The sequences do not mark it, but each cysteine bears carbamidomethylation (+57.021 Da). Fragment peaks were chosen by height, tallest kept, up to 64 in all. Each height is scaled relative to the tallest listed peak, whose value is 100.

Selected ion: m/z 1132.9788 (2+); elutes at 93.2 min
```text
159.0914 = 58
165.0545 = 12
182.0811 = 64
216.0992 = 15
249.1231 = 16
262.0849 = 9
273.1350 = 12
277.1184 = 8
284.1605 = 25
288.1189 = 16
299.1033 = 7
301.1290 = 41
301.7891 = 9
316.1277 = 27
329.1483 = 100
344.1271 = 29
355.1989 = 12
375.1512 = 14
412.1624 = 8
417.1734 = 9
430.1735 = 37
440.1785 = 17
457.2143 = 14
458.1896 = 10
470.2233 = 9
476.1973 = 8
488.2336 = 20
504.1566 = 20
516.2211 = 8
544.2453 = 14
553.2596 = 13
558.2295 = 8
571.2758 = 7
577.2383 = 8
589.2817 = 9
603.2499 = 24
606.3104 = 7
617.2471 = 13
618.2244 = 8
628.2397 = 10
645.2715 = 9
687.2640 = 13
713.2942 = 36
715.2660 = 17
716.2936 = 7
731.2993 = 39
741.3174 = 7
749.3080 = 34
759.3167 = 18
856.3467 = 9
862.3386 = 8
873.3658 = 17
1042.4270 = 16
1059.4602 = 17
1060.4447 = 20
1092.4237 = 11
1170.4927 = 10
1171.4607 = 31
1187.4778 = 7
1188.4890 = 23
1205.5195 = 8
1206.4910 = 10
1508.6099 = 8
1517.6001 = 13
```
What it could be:
#1 LSTADTCPMDLSSQNWEFY (prob. 90%)
Formula: C98H141N23O35S2; Theoretical neutral mass: 2263.9402 Da; Precursor error: +1.3 ppm; Explained intensity: 66%; Bond coverage: 8 of 18; Protein: Uncharacterized protein (SMACR_03622, A0A8S9A2C8); Position in protein: 48-66
Interpreted peaks:
mz,ion
159.0914,W immonium
182.0811,y1
216.0992,int(SQ)
249.1231,int(EF-CO)
262.0849,int(TC)
273.1350,int(NW-CO)
277.1184,int(EF)
284.1605,b3-H2O
288.1189,int(TAD)
301.1290,int(NW)
316.1277,int(WE)
329.1483,y2
344.1271,int(PMD)
355.1989,b4-H2O
375.1512,int(STAD)
412.1624,int(NWE-H2O)
417.1734,int(SSQN)
430.1735,int(NWE)
440.1785,y3-H2O
458.1896,y3
470.2233,b5-H2O
488.2336,b5
504.1566,int(CPMD)
516.2211,int(SQNW)
544.2453,int(PMDLS)
558.2295,int(QNWE)
571.2758,b6-H2O
577.2383,int(NWEF)
589.2817,b6
731.2993,b7-H2O
749.3080,b7
1042.4270,y8-H2O
1060.4447,y8
1092.4237,b10
1205.5195,b11

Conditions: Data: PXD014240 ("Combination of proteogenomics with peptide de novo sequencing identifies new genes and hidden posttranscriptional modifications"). Sample species: Sordaria macrospora. Conditions of this sample: strain: R19027 (wild type); genotype: wild type; genome: PRJNA391581; material: mycelium; time: 7 days; medium: BMM liquid medium; method: trypsin digestion, pH 8. Proteolysis was carried out with trypsin.